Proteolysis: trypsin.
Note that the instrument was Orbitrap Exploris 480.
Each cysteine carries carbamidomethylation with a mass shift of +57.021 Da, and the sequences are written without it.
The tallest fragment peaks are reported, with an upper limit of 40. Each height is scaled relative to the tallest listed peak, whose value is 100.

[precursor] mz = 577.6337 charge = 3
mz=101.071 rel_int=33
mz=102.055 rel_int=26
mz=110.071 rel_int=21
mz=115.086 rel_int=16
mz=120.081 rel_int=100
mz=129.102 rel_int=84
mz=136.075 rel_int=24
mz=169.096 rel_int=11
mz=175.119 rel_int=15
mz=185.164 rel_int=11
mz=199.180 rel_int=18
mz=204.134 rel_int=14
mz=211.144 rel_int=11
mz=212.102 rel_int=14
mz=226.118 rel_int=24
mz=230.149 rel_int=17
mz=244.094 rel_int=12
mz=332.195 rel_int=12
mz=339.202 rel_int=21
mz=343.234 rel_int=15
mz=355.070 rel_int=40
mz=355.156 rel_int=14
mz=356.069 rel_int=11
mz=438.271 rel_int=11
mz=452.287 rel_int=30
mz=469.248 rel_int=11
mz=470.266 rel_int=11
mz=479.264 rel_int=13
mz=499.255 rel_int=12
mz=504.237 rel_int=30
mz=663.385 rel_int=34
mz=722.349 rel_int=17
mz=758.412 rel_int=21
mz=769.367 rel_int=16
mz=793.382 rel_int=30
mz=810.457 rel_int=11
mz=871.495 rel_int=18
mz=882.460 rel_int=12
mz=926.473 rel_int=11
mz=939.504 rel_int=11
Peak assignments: 204.13 is y2 +GK, 332.20 is y3 +Q, 479.26 is y4 +F, 722.35 is y6 +DQ, 793.38 is y7 +A, 211.14 is b2 +IP, 452.29 is b4 +LQ, 663.39 is b6 +PN, 810.46 is b7 +F, 129.10 is y1-18, 339.20 is internal-PLQ, 101.07 is imm(Q), 120.08 is imm(F)
Top hit: IPLQPNFQADQFQGK 99%
PTMs: none
Precursor mass error: +0.3 ppm
Share of listed intensity explained: 47%
Cleavages seen: 9 of 14
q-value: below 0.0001
Measured neutral mass: 1729.879 Da
Residues the ladder does not order: I1-P2, L3-Q4, P5-N6, D10-Q11, G14-K15